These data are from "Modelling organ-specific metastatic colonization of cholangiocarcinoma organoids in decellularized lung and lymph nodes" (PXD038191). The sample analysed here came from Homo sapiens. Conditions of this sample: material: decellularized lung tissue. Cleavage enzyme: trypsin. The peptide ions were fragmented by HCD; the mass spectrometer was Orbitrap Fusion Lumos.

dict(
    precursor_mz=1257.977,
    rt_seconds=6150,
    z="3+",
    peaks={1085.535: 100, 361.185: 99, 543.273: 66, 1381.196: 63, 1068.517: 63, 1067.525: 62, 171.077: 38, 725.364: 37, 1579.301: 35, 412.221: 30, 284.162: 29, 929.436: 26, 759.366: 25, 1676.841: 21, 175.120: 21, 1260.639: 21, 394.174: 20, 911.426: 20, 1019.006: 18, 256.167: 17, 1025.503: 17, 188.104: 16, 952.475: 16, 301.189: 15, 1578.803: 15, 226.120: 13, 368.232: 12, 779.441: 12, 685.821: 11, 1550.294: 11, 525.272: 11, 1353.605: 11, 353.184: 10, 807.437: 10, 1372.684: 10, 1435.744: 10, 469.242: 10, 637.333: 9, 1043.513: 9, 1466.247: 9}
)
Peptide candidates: {"GFP(ox)GLQGPAGLP(ox)GAP(ox)GISLPSLIAGQP(ox)GDP(ox)GRP(ox)GLDGER": 0.35, "something else": 0.65}
Observed mass: 3770.909 Da
Peaks accounted for: int(P(ox)G) 171.077; y1 175.120; int(GPA) 226.120; int(P(ox)GL) 284.162; y3 361.185; int(P(ox)GLQ) 412.221; int(P(ox)GLQG) 469.242; int(P(ox)GAP(ox)GI) 525.272; y10²⁺ 543.273; y13²⁺ 685.821; y7 759.366; y20²⁺ 1019.006; y10-H2O 1067.525; y10-NH3 1068.517; y10 1085.535; y25²⁺ 1260.639; y13-NH3 1353.605; y28-NH3²⁺ 1372.684; y28²⁺ 1381.196; y30²⁺ 1466.247; y32²⁺ 1550.294; y33²⁺ 1578.803; y33²⁺ 13C 1579.301